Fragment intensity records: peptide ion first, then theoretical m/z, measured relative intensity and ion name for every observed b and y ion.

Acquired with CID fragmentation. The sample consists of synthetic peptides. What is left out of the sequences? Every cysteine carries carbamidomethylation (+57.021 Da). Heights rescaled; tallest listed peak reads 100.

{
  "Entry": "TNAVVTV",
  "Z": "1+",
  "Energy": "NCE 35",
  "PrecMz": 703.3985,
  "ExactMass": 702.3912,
  "Mz": [586.320, 488.308, 485.272, 417.271, 386.203, 318.202, 287.135, 216.098],
  "rel_int": [50.0, 3.0, 100.0, 2.0, 45.0, 1.0, 14.0, 4.0],
  "ann": ["b6", "y5", "b5", "y4", "b4", "y3", "b3", "b2"]
}

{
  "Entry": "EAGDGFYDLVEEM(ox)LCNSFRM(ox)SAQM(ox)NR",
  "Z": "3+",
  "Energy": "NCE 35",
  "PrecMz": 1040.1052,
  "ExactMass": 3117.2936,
  "Mz": [1495.133, 1472.589, 1459.614, 1431.104, 1415.577, 1373.605, 1345.079, 1342.059, 1325.553, 1278.030, 1271.545, 1259.562, 1198.995, 1196.511, 1190.013, 1172.530, 1132.500, 1125.478, 1075.958, 1067.468, 1026.424, 1025.462, 968.400, 961.902, 897.381, 869.360, 855.316, 823.863, 767.321, 740.289, 722.325, 687.306, 635.293, 630.285, 586.769, 577.225, 564.256, 513.234, 436.197, 435.184, 430.157, 373.135],
  "rel_int": [2.0, 4.0, 6.0, 6.0, 4.0, 31.0, 22.0, 8.0, 4.0, 4.0, 100.0, 2.0, 4.0, 3.0, 74.0, 2.0, 24.0, 3.0, 52.0, 8.0, 69.0, 5.0, 10.0, 28.0, 21.0, 6.0, 5.0, 11.0, 12.0, 3.0, 13.0, 6.0, 2.0, 6.0, 5.0, 4.0, 2.0, 16.0, 1.0, 1.0, 2.0, 2.0],
  "ann": ["y25(2+)", "b13", "y24(2+)", "y23(2+)", "b24(2+)", "y11", "y21(2+)", "b23(2+)", "b12", "b22(2+)", "y20(2+)", "y10", "b20(2+)", "b11", "y19(2+)", "y9", "y18(2+)", "b19(2+)", "y17(2+)", "b10", "y16(2+)", "y8", "b9", "y15(2+)", "y14(2+)", "y7", "b8", "y13(2+)", "y12(2+)", "b7", "y6", "y11(2+)", "y5", "y10(2+)", "y9(2+)", "b6", "y4", "y8(2+)", "y3", "y7(2+)", "b5", "b4"]
}

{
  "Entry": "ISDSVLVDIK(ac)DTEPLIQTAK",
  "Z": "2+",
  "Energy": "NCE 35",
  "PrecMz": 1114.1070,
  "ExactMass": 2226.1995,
  "Mz": [1909.016, 1780.958, 1725.963, 1667.874, 1612.879, 1513.811, 1457.737, 1398.784, 1328.694, 1285.700, 1227.647, 1057.565, 1041.054, 1014.049, 1005.536, 1000.567, 956.536, 942.514, 913.019, 899.520, 863.485, 829.430, 806.943, 770.477, 714.403, 699.896, 673.424, 643.354, 615.335, 560.340, 556.814, 502.251, 447.256, 319.198],
  "rel_int": [5.0, 17.0, 15.0, 4.0, 24.0, 91.0, 30.0, 26.0, 11.0, 83.0, 9.0, 1.0, 1.0, 4.0, 2.0, 32.0, 2.0, 18.0, 2.0, 27.0, 1.0, 15.0, 1.0, 100.0, 18.0, 1.0, 1.0, 1.0, 9.0, 10.0, 1.0, 8.0, 22.0, 2.0],
  "ann": ["b17", "b16", "y15", "b15", "y14", "y13", "b13", "y12", "b12", "y11", "b11", "y19(2+)", "b19(2+)", "y18(2+)", "b18(2+)", "y9", "y17(2+)", "b9", "y16(2+)", "y8", "y15(2+)", "b8", "y14(2+)", "y7", "b7", "y12(2+)", "y6", "y11(2+)", "b6", "y5", "b10(2+)", "b5", "y4", "y3"]
}